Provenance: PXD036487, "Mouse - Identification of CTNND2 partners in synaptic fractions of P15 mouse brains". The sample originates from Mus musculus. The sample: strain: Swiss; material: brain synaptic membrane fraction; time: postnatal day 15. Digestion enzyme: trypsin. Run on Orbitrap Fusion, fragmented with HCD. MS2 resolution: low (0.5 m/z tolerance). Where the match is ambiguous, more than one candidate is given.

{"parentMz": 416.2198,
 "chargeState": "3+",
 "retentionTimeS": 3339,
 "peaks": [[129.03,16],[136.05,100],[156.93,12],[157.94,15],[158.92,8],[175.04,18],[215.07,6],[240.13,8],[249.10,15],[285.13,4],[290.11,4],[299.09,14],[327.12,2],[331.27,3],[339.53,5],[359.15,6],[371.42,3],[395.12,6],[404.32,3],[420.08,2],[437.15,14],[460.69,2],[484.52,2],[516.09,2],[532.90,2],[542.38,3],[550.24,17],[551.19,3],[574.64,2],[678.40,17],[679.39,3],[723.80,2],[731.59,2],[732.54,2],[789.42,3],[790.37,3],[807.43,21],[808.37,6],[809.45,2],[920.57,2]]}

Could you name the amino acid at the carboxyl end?
Arginine [R].

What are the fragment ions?
136.05 -> Y immonium; 807.43 -> y6; 175.04 -> y1; 550.24 -> y4; 678.40 -> y5; 437.15 -> y3; 299.09 -> a2; 808.37 -> y6 isotope; 290.11 -> y2; 285.13 -> b4^2+; 404.32 -> y6^2+; 790.37 -> y6-NH3; 542.38 -> y8^2+; 789.42 -> y6-H2O; 327.12 -> b2; 420.08 -> y3-NH3; 460.69 -> y7^2+; 920.57 -> y7

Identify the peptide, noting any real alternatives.
YYIEKLFDR
Match probability: 99%

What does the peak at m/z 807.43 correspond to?
Ion y6 is the peak at m/z 807.43: the last 6 residues (EKLFDR), charge 1+.

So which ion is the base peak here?
The ion Y immonium accounts for m/z 136.05: the immonium ion of tyrosine.

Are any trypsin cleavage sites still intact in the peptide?
Number missed: 1, directly after K5.